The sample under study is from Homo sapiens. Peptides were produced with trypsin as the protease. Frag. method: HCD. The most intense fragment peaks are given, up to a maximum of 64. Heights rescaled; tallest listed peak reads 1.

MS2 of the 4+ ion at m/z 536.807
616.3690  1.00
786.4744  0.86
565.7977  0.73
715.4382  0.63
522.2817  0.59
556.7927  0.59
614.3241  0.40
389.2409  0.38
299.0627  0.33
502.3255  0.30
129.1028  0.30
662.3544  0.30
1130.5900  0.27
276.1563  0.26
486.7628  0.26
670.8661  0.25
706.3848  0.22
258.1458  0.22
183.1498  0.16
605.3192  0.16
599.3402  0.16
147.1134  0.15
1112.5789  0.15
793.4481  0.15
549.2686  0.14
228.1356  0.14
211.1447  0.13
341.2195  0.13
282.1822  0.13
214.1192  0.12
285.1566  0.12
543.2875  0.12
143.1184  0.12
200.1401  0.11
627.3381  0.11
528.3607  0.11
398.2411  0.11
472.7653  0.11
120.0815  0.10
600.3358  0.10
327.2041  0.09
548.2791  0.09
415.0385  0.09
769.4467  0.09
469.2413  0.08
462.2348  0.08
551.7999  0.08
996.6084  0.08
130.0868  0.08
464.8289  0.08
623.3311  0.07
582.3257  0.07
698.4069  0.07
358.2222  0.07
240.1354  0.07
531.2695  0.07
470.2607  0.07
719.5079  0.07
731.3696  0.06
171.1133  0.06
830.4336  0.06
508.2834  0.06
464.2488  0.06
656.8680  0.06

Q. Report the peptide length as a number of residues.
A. 20 residues.

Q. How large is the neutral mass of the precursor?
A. A neutral mass of 2143.199 Da follows from (m/z − 1.00728) × 4.

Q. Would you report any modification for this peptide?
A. Nope.

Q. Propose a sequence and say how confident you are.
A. KDFASILTNASPLAVNLLEK (0.99)

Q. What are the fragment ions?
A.
  147.1134 y1
  276.1563 y2
  389.2409 y3
  502.3255 y4
  616.3690 y5
  715.4382 y6
  358.2222 y6++
  786.4744 y7
  996.6084 y9
  462.2348 b4
  549.2686 b5
  662.3544 b6
  623.3311 b12++
  129.1028 y1-H2O
  130.0868 y1-NH3
  258.1458 y2-H2O
  599.3402 y5-NH3
  698.4069 y6-NH3
  769.4467 y7-NH3
  486.7628 b9-H2O++
  522.2817 b10-H2O++
  1130.5900 b11-H2O
  565.7977 b11-H2O++
  614.3241 b12-H2O++
  670.8661 b13-H2O++
  706.3848 b14-H2O++
  143.1184 AV-CO internal
  171.1133 AV internal
  183.1498 PL-CO internal
  200.1401 NL-CO internal
  211.1447 PL internal
  214.1192 VN internal
  228.1356 NL internal
  282.1822 PLA internal
  285.1566 AVN internal
  327.2041 VNL internal
  341.2195 NLL internal
  398.2411 LAVN internal
  470.2607 NLLE internal
  120.0815 Imm-F

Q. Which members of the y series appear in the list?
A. y1, y2, y3, y4, y5, y6, y7 and y9.

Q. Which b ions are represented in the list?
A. b4, b5, b6 and b12.